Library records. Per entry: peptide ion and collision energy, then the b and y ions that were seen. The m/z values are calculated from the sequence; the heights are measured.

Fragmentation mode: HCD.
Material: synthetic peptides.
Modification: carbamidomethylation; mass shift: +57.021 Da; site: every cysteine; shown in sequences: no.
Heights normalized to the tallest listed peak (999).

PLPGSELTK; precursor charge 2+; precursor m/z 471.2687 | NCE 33
147.113 ... 117 y1
211.144 ... 274 b2
248.160 ... 30 y2
361.245 ... 42 y3
366.200 ... 444 y7²⁺
422.742 ... 21 y8²⁺
490.287 ... 12 y4
577.319 ... 25 y5
634.341 ... 118 y6
731.393 ... 999 y7
844.477 ... 65 y8

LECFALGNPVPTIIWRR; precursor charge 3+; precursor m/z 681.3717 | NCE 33
175.119 ... 170 y1
243.134 ... 256 b2
331.220 ... 28 y2
403.165 ... 176 b3
471.288 ... 146 y7²⁺
569.348 ... 350 y9²⁺
621.270 ... 26 b5
626.370 ... 129 y10²⁺
654.880 ... 929 y11²⁺
711.422 ... 699 y12²⁺
746.941 ... 999 y13²⁺
820.475 ... 720 y14²⁺
900.491 ... 751 y15²⁺
941.568 ... 174 y7
965.012 ... 94 y16²⁺

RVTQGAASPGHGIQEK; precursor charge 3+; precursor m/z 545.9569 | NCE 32
147.113 ... 227 y1
243.145 ... 38 b4²⁺
256.177 ... 19 b2
271.656 ... 143 b5²⁺
276.155 ... 104 y2
307.174 ... 258 b6²⁺
342.693 ... 110 b7²⁺
356.193 ... 392 y6²⁺
384.704 ... 85 y7²⁺
386.209 ... 176 b8²⁺
404.214 ... 72 y3
433.230 ... 999 y8²⁺
434.735 ... 18 b9²⁺
463.246 ... 26 b10²⁺
476.746 ... 225 y9²⁺
485.283 ... 73 b4
512.265 ... 36 y10²⁺
517.298 ... 48 y4
531.776 ... 120 b11²⁺
542.305 ... 468 b5
547.783 ... 22 y11²⁺
560.286 ... 266 b12²⁺
574.320 ... 406 y5
576.294 ... 17 y12²⁺
613.342 ... 663 b6
616.828 ... 127 b13²⁺
680.858 ... 175 b14²⁺
684.379 ... 624 b7
711.378 ... 200 y6
745.379 ... 173 b15²⁺
768.400 ... 331 y7
771.411 ... 722 b8
865.453 ... 805 y8
868.464 ... 20 b9
925.485 ... 222 b10
952.485 ... 132 y9
1023.522 ... 60 y10

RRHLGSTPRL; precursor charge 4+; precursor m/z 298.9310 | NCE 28
132.102 ... 17 y1
150.761 ... 21 b3³⁺
157.108 ... 34 b2²⁺
188.456 ... 29 b4³⁺
193.132 ... 117 y3²⁺
207.463 ... 32 b5³⁺
225.638 ... 458 b3²⁺
236.474 ... 9 b6³⁺
282.180 ... 123 b4²⁺
288.203 ... 199 y2
310.691 ... 518 b5²⁺
313.210 ... 122 b2
346.205 ... 20 y9³⁺
354.207 ... 194 b6²⁺
385.256 ... 999 y3
404.730 ... 13 b7²⁺
450.268 ... 18 b3
486.303 ... 19 y4
573.336 ... 11 y5
620.374 ... 22 b5
630.357 ... 14 y6

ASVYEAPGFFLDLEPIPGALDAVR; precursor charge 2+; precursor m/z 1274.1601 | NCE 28
175.119 ... 86 y1
258.145 ... 49 b3
274.187 ... 25 y2
345.224 ... 107 y3
421.208 ... 52 b4
460.251 ... 58 y4
550.251 ... 116 b5
573.336 ... 76 y5
621.288 ... 159 b6
701.394 ... 35 y7
775.362 ... 24 b8
798.447 ... 974 y8
911.531 ... 22 y9
922.430 ... 130 b9
964.020 ... 648 y18²⁺
999.538 ... 149 y19²⁺
1008.584 ... 999 y10
1069.499 ... 107 b10
1137.626 ... 278 y11
1182.583 ... 48 b11
1250.710 ... 200 y12
1365.737 ... 250 y13
1410.694 ... 52 b13
1478.821 ... 190 y14
1539.737 ... 95 b14
1625.890 ... 190 y15
1749.873 ... 35 b16
1829.980 ... 36 y17
1927.032 ... 303 y18
1998.069 ... 27 y19

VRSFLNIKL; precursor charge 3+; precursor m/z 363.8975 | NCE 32
132.102 ... 69 y1
256.177 ... 155 b2
260.197 ... 530 y2
343.209 ... 445 b3
373.281 ... 62 y3
487.324 ... 154 y4
490.277 ... 999 b4
603.361 ... 87 b5
717.404 ... 40 b6

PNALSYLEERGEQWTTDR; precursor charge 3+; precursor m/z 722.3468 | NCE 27
175.119 ... 125 y1
212.103 ... 366 b2
283.140 ... 371 b3
391.194 ... 10 y3
396.224 ... 117 b4
483.256 ... 28 b5
492.241 ... 18 y4
574.776 ... 47 y9²⁺
587.299 ... 12 b10²⁺
639.297 ... 159 y10²⁺
646.320 ... 13 b6
678.321 ... 30 y5
680.331 ... 14 b12²⁺
703.818 ... 143 y11²⁺
744.360 ... 14 b13²⁺
760.360 ... 177 y12²⁺
806.379 ... 29 y6
841.892 ... 315 y13²⁺
885.408 ... 999 y14²⁺
941.950 ... 467 y15²⁺
977.469 ... 681 y16²⁺
992.443 ... 16 y8
995.961 ... 12 b17²⁺
1017.489 ... 42 b9
1034.490 ... 552 y17²⁺